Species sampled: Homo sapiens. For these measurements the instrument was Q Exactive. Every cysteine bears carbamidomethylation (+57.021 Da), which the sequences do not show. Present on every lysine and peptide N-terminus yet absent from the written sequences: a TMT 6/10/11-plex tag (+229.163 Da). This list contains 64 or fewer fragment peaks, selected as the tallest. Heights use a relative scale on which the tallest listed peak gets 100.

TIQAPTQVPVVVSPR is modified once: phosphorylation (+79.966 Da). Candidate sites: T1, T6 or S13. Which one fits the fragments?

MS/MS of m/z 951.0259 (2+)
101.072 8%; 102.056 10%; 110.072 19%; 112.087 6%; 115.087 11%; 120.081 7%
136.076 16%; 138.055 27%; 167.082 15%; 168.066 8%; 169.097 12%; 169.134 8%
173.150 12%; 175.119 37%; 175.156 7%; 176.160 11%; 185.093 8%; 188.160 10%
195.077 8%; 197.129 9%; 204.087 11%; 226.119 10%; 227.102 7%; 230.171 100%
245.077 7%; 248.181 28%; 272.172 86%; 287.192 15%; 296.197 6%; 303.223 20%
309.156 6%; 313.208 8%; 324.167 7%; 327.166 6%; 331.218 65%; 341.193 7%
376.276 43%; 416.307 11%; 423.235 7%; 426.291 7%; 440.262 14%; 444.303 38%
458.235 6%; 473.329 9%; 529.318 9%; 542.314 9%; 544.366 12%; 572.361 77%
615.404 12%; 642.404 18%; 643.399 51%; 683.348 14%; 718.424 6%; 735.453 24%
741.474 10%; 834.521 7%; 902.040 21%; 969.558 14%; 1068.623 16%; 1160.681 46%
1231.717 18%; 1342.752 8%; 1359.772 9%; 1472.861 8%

A fit to b7 at 969.558 and b8 at 1068.623 is obtained with S13 and not with T6. There is a fit between b1 at 331.218, b3 at 572.361 and b4 at 643.399 and S13, and none between b1 at 331.218, b3 at 572.361 and b4 at 643.399 and T1. The peptide is TIQAPTQVPVVVS(+79.97)PR, with the modification on S13.

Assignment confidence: near certain
Marked peaks:
mz,ion
175.119,y1
272.172,y2
331.218,b1
444.303,b2
572.361,b3
643.399,b4
969.558,b7
1068.623,b8
341.193,y3-H3PO4
440.262,y4-H3PO4
735.453,y7-H3PO4
834.521,y8-H3PO4
458.235,y8-NH3++
1160.681,y11-H3PO4
1231.717,y12-H3PO4
1359.772,y13-H3PO4
1472.861,y14-H3PO4
426.291,b2-H2O
303.223,a1
416.307,a2
544.366,a3
615.404,a4
902.040,precursor-H3PO4++
169.097,internal AP
169.134,internal VP-CO
197.129,internal VP
296.197,internal VPV
309.156,internal PTQ-H2O
327.166,internal PTQ
101.072,immonium Q
112.087,immonium R-NH3
230.171,whole tag